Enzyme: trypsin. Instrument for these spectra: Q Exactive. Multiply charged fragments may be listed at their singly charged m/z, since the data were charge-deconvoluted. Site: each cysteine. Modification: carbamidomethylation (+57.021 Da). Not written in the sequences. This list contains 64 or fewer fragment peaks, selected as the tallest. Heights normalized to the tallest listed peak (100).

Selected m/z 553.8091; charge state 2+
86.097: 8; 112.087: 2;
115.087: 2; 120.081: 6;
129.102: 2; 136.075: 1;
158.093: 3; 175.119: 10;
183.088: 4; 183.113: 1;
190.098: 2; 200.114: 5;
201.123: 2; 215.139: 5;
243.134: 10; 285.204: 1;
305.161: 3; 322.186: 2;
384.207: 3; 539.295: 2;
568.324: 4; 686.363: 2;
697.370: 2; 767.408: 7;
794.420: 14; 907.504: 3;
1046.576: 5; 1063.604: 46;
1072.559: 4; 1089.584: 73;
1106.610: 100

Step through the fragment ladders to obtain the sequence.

The precursor's neutral mass is 1105.604 Da, given m/z 553.8091 and charge 2+.

y series, read from the C-terminus, beginning at water plus a proton (19.018):
y1 175.119: +156.101 = R
y2 322.186: +147.067 = F
y4 568.324: +246.138 = a gap that could be F + V
y5 697.370: +129.046 = E
y6 794.420: +97.050 = P
y7 907.504: +113.084 = L/I
Remaining mass between the last y ion and MH+: 199.11 = a gap that could be A + Q

Take a proton (1.007) as the start and read the b series from the N-terminus:
b ion 200.114: +199.107 = a gap that could be A + Q
b ion 539.295: +339.181 = an unassigned stretch
b ion 686.363: +147.068 = F
What is left from the last b ion to MH+ less water: 402.24 = an unassigned stretch

Across the two ladders, b 686.363 to the complement of y 322.186: 99.07 = V

Sequence with mass gaps: (199.107 Da)LPEFVFR. Leu and Ile weigh the same, so both are written L.

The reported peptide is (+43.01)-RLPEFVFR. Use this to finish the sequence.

199.107 Da is (+43.01)-R, whose residues add up to 199.107.
Total: 1105.603 Da calculated, 1105.604 Da from the precursor.

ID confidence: 90%
Ion assignments:
86.097,Imm-L/I
112.087,Imm-R-NH3
120.081,Imm-F
158.093,y1-NH3+
175.119,y1+
200.114,b1+
285.204,a2+
305.161,y2-NH3+
322.186,y2+
539.295,b4+
568.324,y4+
686.363,b5+
697.370,y5+
794.420,y6+
907.504,y7+
1106.610,precursor+